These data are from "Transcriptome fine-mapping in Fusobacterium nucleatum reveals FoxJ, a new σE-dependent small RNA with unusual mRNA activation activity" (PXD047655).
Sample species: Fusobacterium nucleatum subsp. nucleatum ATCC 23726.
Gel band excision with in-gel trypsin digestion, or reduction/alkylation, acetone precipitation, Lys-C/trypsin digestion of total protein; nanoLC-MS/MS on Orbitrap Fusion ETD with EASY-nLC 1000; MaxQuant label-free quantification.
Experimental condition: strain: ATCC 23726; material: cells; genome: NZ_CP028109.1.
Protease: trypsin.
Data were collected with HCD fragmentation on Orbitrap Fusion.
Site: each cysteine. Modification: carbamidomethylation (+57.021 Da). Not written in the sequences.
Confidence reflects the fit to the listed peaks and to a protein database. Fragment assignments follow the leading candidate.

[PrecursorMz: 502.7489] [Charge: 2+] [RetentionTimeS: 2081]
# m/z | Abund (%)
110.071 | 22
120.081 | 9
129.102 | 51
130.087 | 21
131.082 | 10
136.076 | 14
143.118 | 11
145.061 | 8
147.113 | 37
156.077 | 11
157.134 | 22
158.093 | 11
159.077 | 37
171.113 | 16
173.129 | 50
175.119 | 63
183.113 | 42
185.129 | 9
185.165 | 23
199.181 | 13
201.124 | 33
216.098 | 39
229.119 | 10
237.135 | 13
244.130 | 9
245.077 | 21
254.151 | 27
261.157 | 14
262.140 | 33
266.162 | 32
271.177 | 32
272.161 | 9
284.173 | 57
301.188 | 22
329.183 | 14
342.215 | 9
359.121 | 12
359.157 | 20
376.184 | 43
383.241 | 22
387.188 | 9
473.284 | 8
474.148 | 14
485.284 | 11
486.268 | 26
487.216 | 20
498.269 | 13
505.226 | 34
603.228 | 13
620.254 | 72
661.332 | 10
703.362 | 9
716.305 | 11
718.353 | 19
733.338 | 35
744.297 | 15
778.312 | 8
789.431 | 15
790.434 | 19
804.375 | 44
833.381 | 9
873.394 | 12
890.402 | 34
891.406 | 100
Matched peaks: y1 at 147.113; y2 at 262.140; y3 at 376.184; y4 at 505.226; y5 at 620.254; y6 at 733.338; y7 at 804.375; y8 at 891.406; b2 at 201.124; b3 at 272.161; y1-18 at 129.102; y1-17 at 130.087; y2-18 at 244.130; y3-17 at 359.157; y4-18 at 487.216; y5-17 at 603.228; y6-17 at 716.305; y8-18 at 873.394; b2-18 at 183.113; b3-18 at 254.151; a2 at 173.129; int. SA-28 at 131.082; int. AI-28 at 157.134; int. SA at 159.077; int. AI at 185.129; int. ID at 229.119; int. DE at 245.077; int. DEN at 359.121; int. SAID at 387.188; int. DEND at 474.148
Hits:
1. ISAIDENDK (secure)
Elemental formula: C41H69N11O18; Theoretical neutral mass: 1003.4822 Da; Share of listed intensity explained: 57%; From protein: ATPase AAA-type core domain-containing protein (HMPREF0397_1131, D5RD46); Order taken from the database: none